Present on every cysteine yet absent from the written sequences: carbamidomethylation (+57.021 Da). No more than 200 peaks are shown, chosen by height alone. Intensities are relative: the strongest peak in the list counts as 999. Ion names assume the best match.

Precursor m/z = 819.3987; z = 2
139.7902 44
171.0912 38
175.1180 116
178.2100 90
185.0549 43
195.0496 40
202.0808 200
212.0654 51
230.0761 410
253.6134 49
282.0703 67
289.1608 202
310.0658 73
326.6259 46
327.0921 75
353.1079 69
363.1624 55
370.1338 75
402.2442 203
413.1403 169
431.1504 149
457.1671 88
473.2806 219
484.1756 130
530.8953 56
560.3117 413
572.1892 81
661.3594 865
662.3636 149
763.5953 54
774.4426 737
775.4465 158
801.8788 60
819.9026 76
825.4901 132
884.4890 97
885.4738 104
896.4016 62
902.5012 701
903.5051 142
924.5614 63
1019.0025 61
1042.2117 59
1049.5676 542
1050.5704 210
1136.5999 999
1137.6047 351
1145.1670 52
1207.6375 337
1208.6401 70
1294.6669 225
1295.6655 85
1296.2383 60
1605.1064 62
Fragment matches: 175.12 -> y(1) +R | 289.16 -> y(2) +N | 402.24 -> y(3) +L | 473.28 -> y(4) +A | 560.31 -> y(5) +S | 661.36 -> y(6) +T | 774.44 -> y(7) +L | 902.50 -> y(8) +Q | 1049.57 -> y(9) +F | 1136.60 -> y(10) +S | 1207.64 -> y(11) +A | 1294.67 -> y(12) +S | 230.08 -> b(2) +ND | 431.15 -> b(4) +NS | 884.49 -> y(8)-H2O | 885.47 -> y(8)-NH3 | 212.07 -> b(2)-H2O | 327.09 -> b(3)-NH3 | 413.14 -> b(4)-H2O | 484.18 -> b(5)-H2O | 572.19 -> b(6)-NH3 | 202.08 -> a(2) | 363.16 -> SFQ internal | 662.36 -> y(6) isotope | 775.45 -> y(7) isotope | 903.51 -> y(8) isotope | 1050.57 -> y(9) isotope | 1137.60 -> y(10) isotope | 1208.64 -> y(11) isotope | 1295.67 -> y(12) isotope
Leading candidate: NDNSASFQLTSALNR
ID confidence: 99%
Competing matches: none
Mods: none; Formula: C67H108N22O26; Precursor error: +1.4 ppm; Bond coverage: 13 of 14; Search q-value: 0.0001; Source protein: UPF0182 protein MSMEG_1959/MSMEI_1915 (MSMEG_1959, A0QTT7); Protein positions: 757-771; Species: Mycolicibacterium smegmatis; Stretches of unproven order: N1-D2

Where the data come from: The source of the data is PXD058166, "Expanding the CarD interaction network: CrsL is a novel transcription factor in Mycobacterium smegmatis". The analysed material came from Mycolicibacterium smegmatis. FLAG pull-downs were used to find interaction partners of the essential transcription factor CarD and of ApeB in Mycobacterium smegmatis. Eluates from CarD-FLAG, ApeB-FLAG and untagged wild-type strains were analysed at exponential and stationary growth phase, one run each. The sample: material: cells; genotype: ApeB-FLAG; treatment: anhydrotetracycline induction; dose: 10 ng/mL anhydrotetracycline; time: stationary phase (24 h); medium: Middlebrook 7H9 with 0.2% glycerol and 0.05% Tween 80; extract: anti-FLAG immunoprecipitation eluate. Digestion: trypsin. Peptides were fragmented with HCD and the spectra were recorded on Orbitrap Fusion Lumos.